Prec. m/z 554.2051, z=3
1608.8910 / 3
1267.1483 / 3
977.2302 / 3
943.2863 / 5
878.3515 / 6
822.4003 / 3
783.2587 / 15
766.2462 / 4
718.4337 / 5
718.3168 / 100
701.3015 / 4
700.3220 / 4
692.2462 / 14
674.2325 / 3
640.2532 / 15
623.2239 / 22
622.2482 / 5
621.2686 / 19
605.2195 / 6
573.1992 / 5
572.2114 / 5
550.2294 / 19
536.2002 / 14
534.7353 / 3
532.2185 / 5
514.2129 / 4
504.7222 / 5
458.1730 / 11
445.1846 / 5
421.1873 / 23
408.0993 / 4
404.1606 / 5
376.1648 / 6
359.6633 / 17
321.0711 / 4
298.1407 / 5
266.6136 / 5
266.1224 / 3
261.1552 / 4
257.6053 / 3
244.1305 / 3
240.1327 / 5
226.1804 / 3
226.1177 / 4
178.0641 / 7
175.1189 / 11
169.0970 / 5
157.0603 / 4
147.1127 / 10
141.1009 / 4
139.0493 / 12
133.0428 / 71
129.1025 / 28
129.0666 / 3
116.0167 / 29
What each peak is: 147.1127 [y1 +K], 261.1552 [y2 +N], 421.1873 [y3 +C[Carbamidomethyl]], 550.2294 [y4 +E], 621.2686 [y5 +A], 718.3168 [y6 +P], 359.6633 [y6++], 878.3515 [y7 +C[Carbamidomethyl]], 376.1648 [b3 +KSC[Carbamidomethyl]], 536.2002 [b4 +C[Carbamidomethyl]], 623.2239 [b5 +S], 783.2587 [b6 +C[Carbamidomethyl]], 943.2863 [b7 +C[Carbamidomethyl]], 129.1025 [y1-H2O], 244.1305 [y2-NH3], 404.1606 [y3-NH3], 532.2185 [y4-H2O], 266.6136 [y4-H2O++], 605.2195 [b5-H2O], 141.1009 [int(PA-CO)], 169.0970 [int(PA)], 298.1407 [int(PAE)], 321.0711 [int(C[Carbamidomethyl]C[Carbamidomethyl])], 408.0993 [int(SC[Carbamidomethyl]C[Carbamidomethyl])], 458.1730 [int(C[Carbamidomethyl]PAE)], 572.2114 [int(PAEC[Carbamidomethyl]N)], 133.0428 [C(cam) immonium]
Ranking:
1. KSC[Carbamidomethyl]C[Carbamidomethyl]SC[Carbamidomethyl]C[Carbamidomethyl]PAEC[Carbamidomethyl]NK (confident, 99%)
Modified residues: carbamidomethylation on C3, carbamidomethylation on C4, carbamidomethylation on C6, carbamidomethylation on C7 and carbamidomethylation on C11
Elemental formula: C60H101N21O24S5
Precursor mass error: +0.2 ppm
Neutral mass: 1659.593 Da
Residues the ladder does not order: K1-C3

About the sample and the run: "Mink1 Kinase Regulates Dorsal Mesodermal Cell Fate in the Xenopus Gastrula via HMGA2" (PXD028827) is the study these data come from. Sample source (organism): Xenopus tropicalis. Sample conditions: material: whole embryo lysate, soluble fraction; genotype: mink1 crispant; treatment: Cas9 with mink1 sgRNA injection; time: stage 10. What were the spectra measured on? LTQ Orbitrap Elite.